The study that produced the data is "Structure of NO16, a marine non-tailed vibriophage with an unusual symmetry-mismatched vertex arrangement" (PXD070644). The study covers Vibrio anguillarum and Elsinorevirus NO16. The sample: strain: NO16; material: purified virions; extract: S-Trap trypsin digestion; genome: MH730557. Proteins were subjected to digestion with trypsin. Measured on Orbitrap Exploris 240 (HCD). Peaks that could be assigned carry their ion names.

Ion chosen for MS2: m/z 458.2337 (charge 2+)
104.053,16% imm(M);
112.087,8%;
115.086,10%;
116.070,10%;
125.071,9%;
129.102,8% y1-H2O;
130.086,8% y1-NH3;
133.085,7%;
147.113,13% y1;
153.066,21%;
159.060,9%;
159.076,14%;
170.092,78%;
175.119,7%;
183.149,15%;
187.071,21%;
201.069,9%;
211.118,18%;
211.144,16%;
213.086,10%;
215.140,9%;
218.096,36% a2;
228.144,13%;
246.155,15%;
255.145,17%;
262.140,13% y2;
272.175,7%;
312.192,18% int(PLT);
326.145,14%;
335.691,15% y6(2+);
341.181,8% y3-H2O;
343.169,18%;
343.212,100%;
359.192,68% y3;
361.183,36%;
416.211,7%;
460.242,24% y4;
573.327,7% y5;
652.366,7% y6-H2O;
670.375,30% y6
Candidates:
1. NMPLTPDK, 99%
Modifications: none
Formula: C39H66N10O13S
Calculated mass: 914.4532 Da
Mass error: -0.3 ppm
Cleavages seen: 6 of 7
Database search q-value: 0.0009
Neutral mass: 914.453 Da